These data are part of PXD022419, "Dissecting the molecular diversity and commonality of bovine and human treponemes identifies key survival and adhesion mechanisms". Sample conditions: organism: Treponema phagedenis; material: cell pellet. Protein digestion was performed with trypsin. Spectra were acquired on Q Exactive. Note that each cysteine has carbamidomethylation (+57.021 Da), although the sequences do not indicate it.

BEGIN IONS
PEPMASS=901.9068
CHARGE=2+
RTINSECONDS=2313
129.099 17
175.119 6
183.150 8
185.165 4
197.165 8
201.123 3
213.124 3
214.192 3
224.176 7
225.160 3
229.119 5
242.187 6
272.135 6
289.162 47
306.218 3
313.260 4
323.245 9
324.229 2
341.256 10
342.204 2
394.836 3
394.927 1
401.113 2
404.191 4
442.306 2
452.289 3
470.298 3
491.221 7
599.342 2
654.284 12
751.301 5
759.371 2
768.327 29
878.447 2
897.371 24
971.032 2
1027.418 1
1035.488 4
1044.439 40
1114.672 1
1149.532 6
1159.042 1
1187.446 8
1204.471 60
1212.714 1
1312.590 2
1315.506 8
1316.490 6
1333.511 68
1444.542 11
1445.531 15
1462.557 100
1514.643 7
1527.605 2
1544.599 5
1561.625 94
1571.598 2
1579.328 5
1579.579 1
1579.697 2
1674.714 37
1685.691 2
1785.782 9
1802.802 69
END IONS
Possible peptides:
#1 KLVEECFENYSDNR | 0.99
Molecular formula: C76H115N21O28S
Monoisotopic mass: 1801.7941 Da
Precursor mass error: +2.7 ppm
Bonds covered: 13 of 13
Neutral mass: 1801.799 Da
Order not shown by the fragments: none
Matched peaks: 175.119 y1 | 201.123 int. VE-CO | 214.192 a2 | 224.176 b2-H2O | 225.160 b2-NH3 | 229.119 int. VE | 242.187 b2 | 272.135 y2-NH3 | 289.162 y2 | 313.260 a3 | 323.245 b3-H2O | 324.229 b3-NH3 | 341.256 b3 | 342.204 int. LVE | 404.191 y3 | 442.306 a4 | 452.289 b4-H2O | 470.298 b4 | 491.221 y4 | 599.342 b5 | 654.284 y5 | 751.301 y6-NH3 | 759.371 b6 | 768.327 y6 | 897.371 y7 | 1027.418 y8-NH3 | 1035.488 b8 | 1044.439 y8 | 1149.532 b9 | 1187.446 y9-NH3 | 1204.471 y9 | 1312.590 b10 | 1315.506 y10-H2O | 1316.490 y10-NH3 | 1333.511 y10 | 1444.542 y11-H2O | 1445.531 y11-NH3 | 1462.557 y11 | 1514.643 b12 | 1544.599 y12-NH3 | 1561.625 y12 | 1674.714 y13 | 1802.802 parent